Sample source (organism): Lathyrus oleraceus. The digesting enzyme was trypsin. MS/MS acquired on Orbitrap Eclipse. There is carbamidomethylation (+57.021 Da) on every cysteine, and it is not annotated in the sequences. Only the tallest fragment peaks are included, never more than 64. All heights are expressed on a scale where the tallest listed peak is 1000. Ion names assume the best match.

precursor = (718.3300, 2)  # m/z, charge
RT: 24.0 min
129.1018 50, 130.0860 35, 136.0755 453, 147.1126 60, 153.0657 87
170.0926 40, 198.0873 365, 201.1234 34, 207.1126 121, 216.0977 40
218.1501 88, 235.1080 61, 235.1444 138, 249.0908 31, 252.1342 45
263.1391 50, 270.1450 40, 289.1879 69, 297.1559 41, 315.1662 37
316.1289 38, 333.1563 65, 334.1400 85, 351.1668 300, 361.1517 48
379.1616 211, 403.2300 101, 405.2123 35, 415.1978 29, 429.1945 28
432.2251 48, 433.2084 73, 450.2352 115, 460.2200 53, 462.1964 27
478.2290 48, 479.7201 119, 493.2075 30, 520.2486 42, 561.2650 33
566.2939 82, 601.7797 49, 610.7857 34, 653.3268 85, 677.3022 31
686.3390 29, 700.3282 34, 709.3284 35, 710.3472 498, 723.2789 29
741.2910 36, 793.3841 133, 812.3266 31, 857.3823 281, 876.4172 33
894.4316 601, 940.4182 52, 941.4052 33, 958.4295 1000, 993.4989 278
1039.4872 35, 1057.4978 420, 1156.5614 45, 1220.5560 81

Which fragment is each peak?
147.11 [y1 +K], 218.15 [y2 +A], 289.19 [y3 +A], 403.23 [y4 +N], 566.29 [y5 +Y], 653.33 [y6 +S], 710.35 [y7 +G], 857.38 [y8 +M(+15.99)], 429.19 [y8++], 958.43 [y9 +T], 479.72 [y9++], 1057.50 [y10 +V], 1220.56 [y11 +Y], 610.79 [y11++], 216.10 [b3 +GSA], 379.16 [b4 +Y], 478.23 [b5 +V], 129.10 [y1-H2O], 130.09 [y1-NH3], 201.12 [y2-NH3], 793.38 [y8-CH4SO], 894.43 [y9-CH4SO], 940.42 [y9-H2O], 941.41 [y9-NH3], 993.50 [y10-CH4SO], 1039.49 [y10-H2O], 520.25 [y10-H2O++], 1156.56 [y11-CH4SO], 601.78 [y11-H2O++], 198.09 [b3-H2O], 361.15 [b4-H2O], 460.22 [b5-H2O], 561.27 [b6-H2O], 351.17 [a4], 450.24 [a5], 709.33 [precursor-H2O++], 207.11 [internal-AY-CO], 235.11 [internal-AY], 235.14 [internal-YV-CO], 249.09 [internal-TM(+15.99)], 263.14 [internal-YV], 136.08 [imm(Y)]

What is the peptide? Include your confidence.
GSAYVTM(+15.99)GSYNAAK (0.99)